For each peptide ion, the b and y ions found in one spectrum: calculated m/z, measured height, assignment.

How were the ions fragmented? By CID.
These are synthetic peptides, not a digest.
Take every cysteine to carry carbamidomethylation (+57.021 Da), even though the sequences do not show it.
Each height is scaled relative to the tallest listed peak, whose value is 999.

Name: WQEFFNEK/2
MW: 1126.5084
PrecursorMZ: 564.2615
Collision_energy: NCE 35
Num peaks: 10
315.145 280 b2
390.198 70 y3
444.188 105 b3
537.267 105 y4
591.256 18 b4
684.335 228 y5
738.325 18 b5
813.378 999 y6
941.436 70 y7
981.410 18 b7

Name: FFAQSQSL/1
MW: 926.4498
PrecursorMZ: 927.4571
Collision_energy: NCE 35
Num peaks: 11
295.144 140 b2
347.193 150 y3
366.181 120 b3
434.225 90 y4
494.240 410 b4
562.283 310 y5
581.272 390 b5
633.320 400 y6
709.330 999 b6
780.389 50 y7
796.362 859 b7

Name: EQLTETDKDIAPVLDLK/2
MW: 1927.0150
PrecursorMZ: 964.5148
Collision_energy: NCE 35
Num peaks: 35
375.224 111 y3
488.308 111 y4
492.292 55 y9++
556.340 55 y10++
587.376 28 y5
601.283 28 b5
613.853 55 y11++
622.804 28 b11++
671.330 55 b12++
684.429 999 y6
720.864 55 b13++
728.898 28 y13++
755.466 611 y7
777.406 28 b14++
779.422 361 y14++
817.357 139 b7
834.920 111 b15++
835.964 416 y15++
868.550 333 y8
891.462 139 b16++
899.993 250 y16++
945.452 139 b8
983.577 305 y9
1060.479 194 b9
1111.672 416 y10
1173.563 361 b10
1226.699 472 y11
1244.600 721 b11
1327.747 389 y12
1440.722 111 b13
1456.789 111 y13
1553.806 111 b14
1557.837 83 y14
1668.833 472 b15
1781.917 83 b16

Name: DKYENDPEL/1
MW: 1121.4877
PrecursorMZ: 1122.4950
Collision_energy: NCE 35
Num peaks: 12
358.197 50 y3
407.193 40 b3
473.224 30 y4
536.235 40 b4
587.267 20 y5
650.278 60 b5
716.310 10 y6
765.305 999 b6
862.358 20 b7
879.373 70 y7
991.400 160 b8
1007.468 100 y8

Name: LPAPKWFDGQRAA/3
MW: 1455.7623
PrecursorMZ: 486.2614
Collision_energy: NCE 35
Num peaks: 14
211.144 103 b2
282.181 69 b3
420.742 69 b7++
445.252 69 y4
475.728 69 y8++
478.255 379 b8++
502.273 172 y5
539.775 69 y9++
570.795 69 b10++
588.301 999 y10++
617.300 138 y6
623.820 620 y11++
672.346 827 y12++
684.365 241 b12++

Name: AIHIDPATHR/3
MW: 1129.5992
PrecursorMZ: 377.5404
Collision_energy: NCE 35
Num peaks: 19
175.119 20 y1
185.128 20 b2
207.116 20 y3++
291.161 999 y5++
312.178 50 y2
322.187 50 b3
324.179 50 b6++
348.675 30 y6++
359.698 80 b7++
405.217 50 y7++
410.222 20 b8++
413.226 200 y3
473.746 280 y8++
484.263 40 y4
550.298 539 b5
581.315 20 y5
647.351 30 b6
696.342 10 y6
718.388 20 b7

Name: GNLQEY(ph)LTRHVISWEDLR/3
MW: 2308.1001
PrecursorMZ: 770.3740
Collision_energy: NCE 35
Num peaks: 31
285.156 20 b3
288.203 370 y2
403.230 30 y3
532.273 20 y4
542.257 30 b5
578.263 50 b9++
646.793 170 b10++
655.852 50 y10++
696.327 370 b11++
706.376 70 y11++
718.352 60 y5
752.869 240 b12++
762.918 50 y12++
785.287 10 b6
796.385 50 b13++
805.384 150 y6
884.433 110 y13++
889.425 40 b14++
898.371 10 b7
918.468 230 y7
948.954 150 y14++
953.946 30 b15++
999.418 40 b8
1011.459 999 b16++
1012.983 400 y15++
1017.536 60 y8
1068.001 20 b17++
1069.525 40 y16++
1154.595 30 y9
1155.519 70 b9
1391.647 10 b11

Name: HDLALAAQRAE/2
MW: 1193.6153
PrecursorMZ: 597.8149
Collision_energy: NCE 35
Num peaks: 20
253.093 595 b2
311.171 21 b6++
323.169 42 y6++
366.177 340 b3
375.199 128 y3
437.214 446 b4
488.770 425 b9++
503.257 255 y4
524.288 999 b10++
529.285 149 y10++
550.298 553 b5
574.294 531 y5
621.336 255 b6
645.331 850 y6
692.373 149 b7
758.416 659 y7
820.431 85 b8
829.453 723 y8
942.537 829 y9
1057.564 383 y10

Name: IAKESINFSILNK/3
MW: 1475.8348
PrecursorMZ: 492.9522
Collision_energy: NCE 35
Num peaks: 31
147.113 40 y1
157.115 90 b3++
185.128 140 b2
244.166 40 y4++
261.156 160 y2
265.153 20 b5++
287.682 80 y5++
313.223 30 b3
321.695 30 b6++
361.216 869 y6++
374.240 340 y3
378.716 460 b7++
418.237 90 y7++
442.266 40 b4
452.250 270 b8++
474.779 999 y8++
487.324 390 y4
518.295 30 y9++
529.298 100 b5
552.308 150 b10++
574.356 609 y5
582.817 50 y10++
608.850 180 b11++
642.382 50 b6
646.864 400 y11++
665.872 60 b12++
682.383 230 y12++
721.424 629 y6
756.425 360 b7
903.493 40 b8
990.525 10 b9